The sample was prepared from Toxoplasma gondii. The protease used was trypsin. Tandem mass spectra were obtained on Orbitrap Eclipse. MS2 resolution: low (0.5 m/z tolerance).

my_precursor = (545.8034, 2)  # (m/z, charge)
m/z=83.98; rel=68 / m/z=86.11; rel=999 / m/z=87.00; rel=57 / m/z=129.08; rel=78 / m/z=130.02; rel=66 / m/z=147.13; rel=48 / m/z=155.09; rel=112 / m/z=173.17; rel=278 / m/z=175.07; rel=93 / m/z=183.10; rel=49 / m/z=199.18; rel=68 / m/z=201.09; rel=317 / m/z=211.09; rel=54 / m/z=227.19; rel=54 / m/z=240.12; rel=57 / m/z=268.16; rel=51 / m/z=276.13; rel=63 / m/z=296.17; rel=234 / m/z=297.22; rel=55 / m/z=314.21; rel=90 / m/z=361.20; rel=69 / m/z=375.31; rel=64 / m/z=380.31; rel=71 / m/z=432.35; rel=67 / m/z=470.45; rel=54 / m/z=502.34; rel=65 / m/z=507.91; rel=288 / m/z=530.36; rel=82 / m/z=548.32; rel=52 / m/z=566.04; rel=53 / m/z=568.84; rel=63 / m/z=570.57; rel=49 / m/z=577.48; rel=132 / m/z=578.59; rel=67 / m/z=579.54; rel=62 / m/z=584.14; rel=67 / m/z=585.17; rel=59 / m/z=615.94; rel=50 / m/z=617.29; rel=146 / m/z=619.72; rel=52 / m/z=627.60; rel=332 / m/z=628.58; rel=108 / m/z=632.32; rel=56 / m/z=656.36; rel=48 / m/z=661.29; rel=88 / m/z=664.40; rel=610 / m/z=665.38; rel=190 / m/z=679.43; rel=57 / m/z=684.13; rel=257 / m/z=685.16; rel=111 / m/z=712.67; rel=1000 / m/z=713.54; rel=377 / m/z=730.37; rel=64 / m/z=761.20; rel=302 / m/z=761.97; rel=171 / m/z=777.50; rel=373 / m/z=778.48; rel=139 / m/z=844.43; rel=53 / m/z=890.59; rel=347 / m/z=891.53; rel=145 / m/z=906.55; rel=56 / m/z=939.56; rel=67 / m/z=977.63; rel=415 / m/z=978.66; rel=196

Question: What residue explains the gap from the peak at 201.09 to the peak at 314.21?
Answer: With a residue mass of 113.08, leucine or isoleucine (L/I) matches the gap of 113.12.

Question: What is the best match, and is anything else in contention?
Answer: {"ISLLSSDVEK": "99%"}

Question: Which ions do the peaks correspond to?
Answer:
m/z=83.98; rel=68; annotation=none / m/z=86.11; rel=999; annotation=none / m/z=87.00; rel=57; annotation=none / m/z=129.08; rel=78; annotation=none / m/z=130.02; rel=66; annotation=none / m/z=147.13; rel=48; annotation=y1 / m/z=155.09; rel=112; annotation=none / m/z=173.17; rel=278; annotation=a2 / m/z=175.07; rel=93; annotation=none / m/z=183.10; rel=49; annotation=b2-H2O / m/z=199.18; rel=68; annotation=none / m/z=201.09; rel=317; annotation=b2 / m/z=211.09; rel=54; annotation=none / m/z=227.19; rel=54; annotation=none / m/z=240.12; rel=57; annotation=none / m/z=268.16; rel=51; annotation=none / m/z=276.13; rel=63; annotation=y2 / m/z=296.17; rel=234; annotation=b3-H2O / m/z=297.22; rel=55; annotation=none / m/z=314.21; rel=90; annotation=b3 / m/z=361.20; rel=69; annotation=none / m/z=375.31; rel=64; annotation=y3 / m/z=380.31; rel=71; annotation=none / m/z=432.35; rel=67; annotation=none / m/z=470.45; rel=54; annotation=none / m/z=502.34; rel=65; annotation=none / m/z=507.91; rel=288; annotation=none / m/z=530.36; rel=82; annotation=none / m/z=548.32; rel=52; annotation=none / m/z=566.04; rel=53; annotation=none / m/z=568.84; rel=63; annotation=none / m/z=570.57; rel=49; annotation=none / m/z=577.48; rel=132; annotation=y5 / m/z=578.59; rel=67; annotation=y5 13C / m/z=579.54; rel=62; annotation=none / m/z=584.14; rel=67; annotation=none / m/z=585.17; rel=59; annotation=none / m/z=615.94; rel=50; annotation=none / m/z=617.29; rel=146; annotation=none / m/z=619.72; rel=52; annotation=none / m/z=627.60; rel=332; annotation=none / m/z=628.58; rel=108; annotation=none / m/z=632.32; rel=56; annotation=none / m/z=656.36; rel=48; annotation=none / m/z=661.29; rel=88; annotation=none / m/z=664.40; rel=610; annotation=y6 / m/z=665.38; rel=190; annotation=y6 13C / m/z=679.43; rel=57; annotation=none / m/z=684.13; rel=257; annotation=none / m/z=685.16; rel=111; annotation=none / m/z=712.67; rel=1000; annotation=none / m/z=713.54; rel=377; annotation=none / m/z=730.37; rel=64; annotation=none / m/z=761.20; rel=302; annotation=none / m/z=761.97; rel=171; annotation=none / m/z=777.50; rel=373; annotation=y7 / m/z=778.48; rel=139; annotation=y7 13C / m/z=844.43; rel=53; annotation=none / m/z=890.59; rel=347; annotation=y8 / m/z=891.53; rel=145; annotation=y8 13C / m/z=906.55; rel=56; annotation=none / m/z=939.56; rel=67; annotation=none / m/z=977.63; rel=415; annotation=y9 / m/z=978.66; rel=196; annotation=y9 13C

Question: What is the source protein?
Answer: Uncharacterized protein (TGME49_225340, S8EUD9), residues 502 to 511.